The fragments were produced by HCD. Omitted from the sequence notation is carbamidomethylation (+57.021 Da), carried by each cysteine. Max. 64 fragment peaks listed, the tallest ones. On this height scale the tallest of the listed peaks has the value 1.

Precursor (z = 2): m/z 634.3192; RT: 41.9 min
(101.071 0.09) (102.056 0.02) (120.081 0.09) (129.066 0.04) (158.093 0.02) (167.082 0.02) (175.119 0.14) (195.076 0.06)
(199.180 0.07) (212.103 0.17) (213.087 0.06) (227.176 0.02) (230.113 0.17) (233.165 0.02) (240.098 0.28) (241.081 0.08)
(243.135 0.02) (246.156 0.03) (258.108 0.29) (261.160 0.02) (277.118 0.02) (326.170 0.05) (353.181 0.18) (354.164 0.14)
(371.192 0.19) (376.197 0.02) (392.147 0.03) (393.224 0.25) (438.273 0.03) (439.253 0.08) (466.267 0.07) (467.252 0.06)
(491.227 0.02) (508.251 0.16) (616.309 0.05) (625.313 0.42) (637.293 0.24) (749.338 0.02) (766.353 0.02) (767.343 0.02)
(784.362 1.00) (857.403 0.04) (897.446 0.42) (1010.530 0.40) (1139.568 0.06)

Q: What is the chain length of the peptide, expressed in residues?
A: Length: 10 residues.

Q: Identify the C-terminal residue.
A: It is arginine (R).

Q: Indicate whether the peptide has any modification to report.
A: No, nothing to report.

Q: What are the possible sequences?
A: QELIFEDFAR
Probability correct: 99%
Also possible: nothing close

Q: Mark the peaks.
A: y1 (175.119), y2 (246.156), y3 (393.224), y4 (508.251), y5 (637.293), y6 (784.362), y7 (897.446), y8 (1010.530), y9 (1139.568), b2 (258.108), b3 (371.192), y1-NH3 (158.093), y3-NH3 (376.197), y4-NH3 (491.227), y6-H2O (766.353), b2-H2O (240.098), b2-NH3 (241.081), b3-H2O (353.181), b3-NH3 (354.164), b4-H2O (466.267), b4-NH3 (467.252), b7-H2O (857.403), a1 (101.071), a2 (230.113), prec-H2O^2+ (625.313), int(LI-CO) (199.180), int(LI) (227.176), int(IF-CO) (233.165), int(EL) (243.135), int(IF) (261.160), int(FE) (277.118), int(FED) (392.147), E immonium (102.056), F immonium (120.081)